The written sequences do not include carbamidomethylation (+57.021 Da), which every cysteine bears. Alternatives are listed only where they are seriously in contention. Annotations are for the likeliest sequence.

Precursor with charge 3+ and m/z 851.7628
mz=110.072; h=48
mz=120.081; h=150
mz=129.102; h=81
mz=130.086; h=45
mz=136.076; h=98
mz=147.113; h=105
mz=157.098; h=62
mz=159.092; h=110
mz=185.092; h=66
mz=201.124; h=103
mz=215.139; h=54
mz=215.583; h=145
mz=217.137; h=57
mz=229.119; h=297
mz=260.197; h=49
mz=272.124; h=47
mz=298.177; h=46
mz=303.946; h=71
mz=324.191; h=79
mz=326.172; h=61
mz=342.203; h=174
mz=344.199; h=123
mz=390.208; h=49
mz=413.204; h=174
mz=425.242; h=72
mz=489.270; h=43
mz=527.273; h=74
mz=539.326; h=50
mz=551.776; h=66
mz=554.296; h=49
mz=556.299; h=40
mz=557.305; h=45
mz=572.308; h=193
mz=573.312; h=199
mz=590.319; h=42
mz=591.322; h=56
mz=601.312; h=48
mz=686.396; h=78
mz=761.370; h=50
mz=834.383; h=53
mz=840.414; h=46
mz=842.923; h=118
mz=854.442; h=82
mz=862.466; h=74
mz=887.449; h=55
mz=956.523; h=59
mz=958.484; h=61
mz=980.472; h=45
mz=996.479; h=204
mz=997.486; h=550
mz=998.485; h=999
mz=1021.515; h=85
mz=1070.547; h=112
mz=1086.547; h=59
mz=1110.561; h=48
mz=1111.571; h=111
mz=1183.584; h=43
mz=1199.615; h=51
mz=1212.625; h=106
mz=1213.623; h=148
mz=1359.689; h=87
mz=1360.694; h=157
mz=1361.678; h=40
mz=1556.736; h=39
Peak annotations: 390.21 y3, 527.27 y4, 887.45 y7, 958.48 y8, 1086.55 y9, 1199.62 y10, 862.47 y16²⁺, 1070.55 y20²⁺, 185.09 b2, 298.18 b3, 413.20 b4, 591.32 y10-H2O²⁺, 157.10 a2, 110.07 H immonium, 120.08 F immonium
Interpretation: SPLDPMTSPGSGLILQANFVHSQR isolated at M+1
P(correct): 0.85
Alternative assignments: none
Mods: none
Molecular formula: C111H178N32O35S
Calculated monoisotopic mass: 2551.2853 Da
Matched intensity: 17%
Species: Mus musculus
Neutral mass: 2552.267 Da (M+1 peak)
Order not shown by the fragments: S1-P2, P5-S8, P9-I14, N18-V20, S22-R24

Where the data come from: The sample comes from Mus musculus. MTBE/MeOH/NH4Cl extraction; protein pellet lysed in urea, reduced, alkylated, trypsin digested, C18 desalted; nanoLC Q Exactive HF-X, DDA, positive mode. Experimental condition: genotype: wild type; health: healthy. Peptides were produced with trypsin as the protease. Recorded with HCD fragmentation (instrument: Q Exactive HF-X).